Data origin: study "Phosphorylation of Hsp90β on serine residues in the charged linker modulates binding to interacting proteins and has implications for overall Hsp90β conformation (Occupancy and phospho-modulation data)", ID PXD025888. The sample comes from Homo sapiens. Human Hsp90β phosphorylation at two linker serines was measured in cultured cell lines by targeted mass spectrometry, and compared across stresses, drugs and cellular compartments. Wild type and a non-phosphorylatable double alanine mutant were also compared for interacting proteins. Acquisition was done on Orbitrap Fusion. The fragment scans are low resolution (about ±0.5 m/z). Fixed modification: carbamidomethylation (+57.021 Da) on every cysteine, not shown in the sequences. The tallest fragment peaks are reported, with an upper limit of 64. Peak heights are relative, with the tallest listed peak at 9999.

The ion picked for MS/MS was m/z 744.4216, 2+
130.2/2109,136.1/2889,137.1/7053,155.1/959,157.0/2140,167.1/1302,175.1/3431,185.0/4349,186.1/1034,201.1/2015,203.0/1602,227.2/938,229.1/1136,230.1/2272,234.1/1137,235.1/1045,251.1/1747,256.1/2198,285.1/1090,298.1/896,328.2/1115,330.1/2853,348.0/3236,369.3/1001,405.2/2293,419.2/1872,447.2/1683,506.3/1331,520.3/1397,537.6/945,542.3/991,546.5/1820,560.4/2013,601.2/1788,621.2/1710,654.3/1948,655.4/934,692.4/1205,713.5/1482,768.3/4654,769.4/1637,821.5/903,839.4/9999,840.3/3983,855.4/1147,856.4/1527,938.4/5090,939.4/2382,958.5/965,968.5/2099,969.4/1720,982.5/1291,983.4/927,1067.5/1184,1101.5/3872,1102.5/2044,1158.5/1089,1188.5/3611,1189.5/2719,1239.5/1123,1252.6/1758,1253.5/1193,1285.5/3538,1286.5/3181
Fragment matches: -
Rank 1: unidentified